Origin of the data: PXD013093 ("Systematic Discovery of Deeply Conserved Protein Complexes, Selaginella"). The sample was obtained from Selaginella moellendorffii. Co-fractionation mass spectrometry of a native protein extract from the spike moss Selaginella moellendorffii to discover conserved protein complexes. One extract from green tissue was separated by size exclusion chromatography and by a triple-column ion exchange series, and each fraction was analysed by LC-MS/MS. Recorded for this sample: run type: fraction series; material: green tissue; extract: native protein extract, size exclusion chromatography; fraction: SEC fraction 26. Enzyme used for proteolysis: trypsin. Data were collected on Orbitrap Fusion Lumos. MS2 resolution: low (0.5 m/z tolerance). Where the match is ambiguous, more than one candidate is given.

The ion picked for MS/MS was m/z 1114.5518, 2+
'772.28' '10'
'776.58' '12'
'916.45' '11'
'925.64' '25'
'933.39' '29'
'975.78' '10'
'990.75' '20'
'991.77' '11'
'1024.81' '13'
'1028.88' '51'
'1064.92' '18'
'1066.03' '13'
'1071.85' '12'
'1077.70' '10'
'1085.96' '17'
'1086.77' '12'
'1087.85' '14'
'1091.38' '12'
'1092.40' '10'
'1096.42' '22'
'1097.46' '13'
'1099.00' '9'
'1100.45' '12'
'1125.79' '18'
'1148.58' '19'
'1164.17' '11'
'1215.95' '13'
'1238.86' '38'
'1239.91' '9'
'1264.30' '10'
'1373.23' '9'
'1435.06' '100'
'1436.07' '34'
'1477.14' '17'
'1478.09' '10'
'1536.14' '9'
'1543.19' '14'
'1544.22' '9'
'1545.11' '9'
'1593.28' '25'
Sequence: WYSQAGTPVLTVSTAYDAAAR
Confidence in the match: 90%
Formula: C100H150N26O32
Error: -0.9 ppm
Share of listed intensity explained: 40%
Precursor neutral mass: 2227.089 Da
Assigned peaks:
mz,ion
925.64,y9
1024.81,y10 +V
1125.79,y11 +T
1238.86,y12 +L
1435.06,y14 +PV
1536.14,y15 +T
990.75,b9
776.58,b7-H2O
991.77,b9 isotope
1239.91,y12 isotope
1436.07,y14 isotope